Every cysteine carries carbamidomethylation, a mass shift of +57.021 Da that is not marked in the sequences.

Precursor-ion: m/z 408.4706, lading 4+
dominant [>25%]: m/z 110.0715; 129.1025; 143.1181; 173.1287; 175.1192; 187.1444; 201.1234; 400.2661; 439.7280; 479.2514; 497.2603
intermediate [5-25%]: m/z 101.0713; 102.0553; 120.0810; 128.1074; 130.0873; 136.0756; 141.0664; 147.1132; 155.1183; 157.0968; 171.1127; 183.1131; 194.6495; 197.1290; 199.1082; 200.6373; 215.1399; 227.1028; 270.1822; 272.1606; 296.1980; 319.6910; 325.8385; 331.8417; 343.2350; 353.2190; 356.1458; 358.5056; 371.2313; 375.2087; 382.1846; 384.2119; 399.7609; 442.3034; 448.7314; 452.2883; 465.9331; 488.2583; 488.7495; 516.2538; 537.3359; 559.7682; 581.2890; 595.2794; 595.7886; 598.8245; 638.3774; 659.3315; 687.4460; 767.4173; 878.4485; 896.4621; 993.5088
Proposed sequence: VTLGVAN(-17.03)PEETHPKR
Reliability: 75%
Annotation: 102.0553 Imm-E, 110.0715 Imm-H, 129.1025 internal-GV-CO, 143.1181 internal-LG-CO, 157.0968 internal-GV, 171.1127 internal-LG, 173.1287 a2+, 175.1192 y1+, 183.1131 b2-H2O+, 187.1444 internal-TL-CO, 197.1290 internal-TL-H2O, 199.1082 internal-PE-CO, 200.6373 y3++, 201.1234 b2+, 215.1399 internal-TL, 227.1028 internal-PE, 270.1822 internal-LGV, 272.1606 internal-TLG, 296.1980 b3-H2O+, 319.6910 y5++, 331.8417 y8+++, 343.2350 a4+, 353.2190 b4-H2O+, 356.1458 internal-PEE, 371.2313 b4+, 375.2087 y6-H2O++, 384.2119 y6++, 400.2661 y3+, 439.7280 y7-H2O++, 448.7314 y7++, 452.2883 b5-H2O+, 488.2583 y8-H2O++, 488.7495 y8-NH3++, 497.2603 y8++, 581.2890 y10++, 638.3774 y5+, 659.3315 y12++, 767.4173 y6+, 878.4485 y7-H2O+, 896.4621 y7+, 993.5088 y8+

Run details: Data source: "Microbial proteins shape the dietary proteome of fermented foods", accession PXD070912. Protease: trypsin. Instrument and fragmentation method: Orbitrap Exploris 480, HCD.